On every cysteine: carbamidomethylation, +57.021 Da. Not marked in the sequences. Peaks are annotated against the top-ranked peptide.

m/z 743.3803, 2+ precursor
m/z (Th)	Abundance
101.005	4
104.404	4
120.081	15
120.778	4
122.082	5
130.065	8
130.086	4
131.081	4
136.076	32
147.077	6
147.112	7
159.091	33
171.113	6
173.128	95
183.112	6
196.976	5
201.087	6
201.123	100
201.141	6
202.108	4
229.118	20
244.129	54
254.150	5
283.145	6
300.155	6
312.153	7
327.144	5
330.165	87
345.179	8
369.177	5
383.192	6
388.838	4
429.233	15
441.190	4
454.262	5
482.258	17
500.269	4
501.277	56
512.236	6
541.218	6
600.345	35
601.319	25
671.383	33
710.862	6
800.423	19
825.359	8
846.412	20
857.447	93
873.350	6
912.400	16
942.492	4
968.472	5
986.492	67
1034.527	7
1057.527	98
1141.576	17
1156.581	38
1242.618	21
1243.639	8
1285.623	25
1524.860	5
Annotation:
- y1, 147.08
- y2, 244.13
- y3, 345.18
- y4, 501.28
- y5, 600.35
- y6, 671.38
- y7, 800.42
- y8, 857.45
- y9, 986.49
- y10, 1057.53
- y11, 1156.58
- y12, 1285.62
- b2, 201.12
- b3, 330.17
- b4, 429.23
- b5, 500.27
- b11, 1141.58
- b12, 1242.62
- y9-H2O, 968.47
- b2-H2O, 183.11
- b3-H2O, 312.15
- b5-H2O, 482.26
- a2, 173.13
- VA internal, 171.11
- AE internal, 201.09
- VE internal, 229.12
- EVA internal, 300.16
Proposed peptide: TVEVAEGEAVRTPQ
Posterior probability: 0.99
Modified residues: none; Mass error: -0.7 ppm; Protein: Protein LYRIC (MTDH, Q86UE4); Location: 132-145

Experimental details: Sample species: Homo sapiens. Fragmentation by HCD.